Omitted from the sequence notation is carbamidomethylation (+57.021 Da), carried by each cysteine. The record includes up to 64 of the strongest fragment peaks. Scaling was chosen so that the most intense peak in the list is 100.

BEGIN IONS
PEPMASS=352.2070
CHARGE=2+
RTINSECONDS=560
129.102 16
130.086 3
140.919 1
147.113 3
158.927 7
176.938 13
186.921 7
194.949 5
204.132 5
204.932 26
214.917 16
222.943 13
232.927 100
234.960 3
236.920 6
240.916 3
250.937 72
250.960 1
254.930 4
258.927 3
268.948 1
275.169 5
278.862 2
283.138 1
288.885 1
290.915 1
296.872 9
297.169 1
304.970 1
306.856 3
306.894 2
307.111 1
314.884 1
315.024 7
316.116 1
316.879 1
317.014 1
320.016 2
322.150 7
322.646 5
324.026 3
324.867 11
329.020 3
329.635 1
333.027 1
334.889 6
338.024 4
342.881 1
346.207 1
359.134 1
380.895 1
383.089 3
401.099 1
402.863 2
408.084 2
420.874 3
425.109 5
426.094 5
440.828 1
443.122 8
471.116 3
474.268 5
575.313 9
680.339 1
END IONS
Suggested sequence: KTGAAAGK 90%
Molecular formula: C29H54N10O10 | Share of listed intensity explained: 11% | Backbone bonds with an ion: 6 of 7 | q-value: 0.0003 | Species: Mus musculus | Residues the ladder does not order: G3-A4
Fragment annotation: y1-H2O at 129.102, y7 at 575.313, y3 at 275.169, y2 at 204.132, y6 at 474.268, y1-NH3 at 130.086, y1 at 147.113, y4 at 346.207

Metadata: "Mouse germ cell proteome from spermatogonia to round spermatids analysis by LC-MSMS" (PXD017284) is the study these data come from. Sample organism: Mus musculus. Recorded for this sample: material: male germ cells; fraction: fraction 2. Protease: trypsin. Measured on Q Exactive HF (HCD).